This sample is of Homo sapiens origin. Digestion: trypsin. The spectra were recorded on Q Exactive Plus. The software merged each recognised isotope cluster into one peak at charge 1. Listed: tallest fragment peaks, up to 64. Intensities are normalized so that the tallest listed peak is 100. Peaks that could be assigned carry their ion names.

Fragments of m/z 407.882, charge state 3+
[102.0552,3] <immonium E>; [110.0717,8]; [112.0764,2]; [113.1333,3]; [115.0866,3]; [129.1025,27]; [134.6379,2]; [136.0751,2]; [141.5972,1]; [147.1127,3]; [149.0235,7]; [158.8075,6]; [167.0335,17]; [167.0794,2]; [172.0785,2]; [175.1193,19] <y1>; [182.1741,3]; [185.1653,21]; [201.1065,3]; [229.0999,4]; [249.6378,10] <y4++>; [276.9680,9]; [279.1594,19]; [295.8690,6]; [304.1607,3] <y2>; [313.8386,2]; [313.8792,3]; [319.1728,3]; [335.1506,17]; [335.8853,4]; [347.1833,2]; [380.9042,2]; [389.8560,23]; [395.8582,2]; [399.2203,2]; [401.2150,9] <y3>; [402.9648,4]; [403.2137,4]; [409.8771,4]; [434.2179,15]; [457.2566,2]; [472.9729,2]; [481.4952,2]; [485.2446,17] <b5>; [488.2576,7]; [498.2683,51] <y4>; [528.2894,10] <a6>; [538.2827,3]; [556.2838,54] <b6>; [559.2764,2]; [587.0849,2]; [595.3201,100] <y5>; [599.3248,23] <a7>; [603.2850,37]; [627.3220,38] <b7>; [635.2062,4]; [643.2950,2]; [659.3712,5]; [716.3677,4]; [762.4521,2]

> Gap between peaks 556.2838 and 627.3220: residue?
Subtraction gives 71.0382, which matches the residue mass of alanine (A) (71.0371).

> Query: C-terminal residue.
Residue: arginine (R).

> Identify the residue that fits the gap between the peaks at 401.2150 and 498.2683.
Spacing 97.0533 -> proline (P), residue mass 97.0528.

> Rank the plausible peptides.
#1 REGAAAAPPPER	0.99

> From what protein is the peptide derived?
Endoplasmic reticulum metallopeptidase 1 (ERMP1, Q7Z2K6), residues 20 to 31.